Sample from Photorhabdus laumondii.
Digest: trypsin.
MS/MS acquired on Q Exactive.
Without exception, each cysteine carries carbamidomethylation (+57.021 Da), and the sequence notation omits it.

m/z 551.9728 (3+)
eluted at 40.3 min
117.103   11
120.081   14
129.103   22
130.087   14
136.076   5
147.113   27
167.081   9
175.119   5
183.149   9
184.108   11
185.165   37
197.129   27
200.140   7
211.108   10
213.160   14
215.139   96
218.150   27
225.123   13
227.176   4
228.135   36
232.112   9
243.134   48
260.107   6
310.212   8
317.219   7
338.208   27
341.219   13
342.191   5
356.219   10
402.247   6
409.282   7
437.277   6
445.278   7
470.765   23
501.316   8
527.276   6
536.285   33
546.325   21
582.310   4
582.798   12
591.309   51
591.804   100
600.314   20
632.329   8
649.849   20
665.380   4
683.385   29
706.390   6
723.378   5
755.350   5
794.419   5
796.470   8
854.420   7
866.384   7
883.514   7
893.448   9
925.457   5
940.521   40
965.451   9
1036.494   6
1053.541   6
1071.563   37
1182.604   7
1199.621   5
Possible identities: {"ELLVQMGSLHTQVAK": "99%"}
Mods: none; Molecular formula: C72H124N20O22S; Precursor error: +2.8 ppm; Share of listed intensity explained: 79%; Protein: Aspartate-semialdehyde dehydrogenase (asd, A0A6L9JM87); Taxon: Photorhabdus laumondii; Observed mass: 1652.897 Da
Marked peaks: 147.113 -> y1, 218.150 -> y2, 317.219 -> y3, 445.278 -> y4, 546.325 -> y5, 683.385 -> y6, 796.470 -> y7, 940.521 -> y9, 470.765 -> y9++, 1071.563 -> y10, 536.285 -> y10++, 1199.621 -> y11, 600.314 -> y11++, 649.849 -> y12++, 706.390 -> y13++, 243.134 -> b2, 356.219 -> b3, 129.103 -> y1-H2O, 130.087 -> y1-NH3, 200.140 -> y2-H2O, 665.380 -> y6-H2O, 527.276 -> y10-H2O++, 1182.604 -> y11-NH3, 591.309 -> y11-H2O++, 591.804 -> y11-NH3++, 225.123 -> b2-H2O, 338.208 -> b3-H2O, 437.277 -> b4-H2O, 215.139 -> a2, 185.165 -> internal LV-CO, 213.160 -> internal LV, 227.176 -> internal LL, 228.135 -> internal VQ, 232.112 -> internal QM-CO, 260.107 -> internal QM, 341.219 -> internal LVQ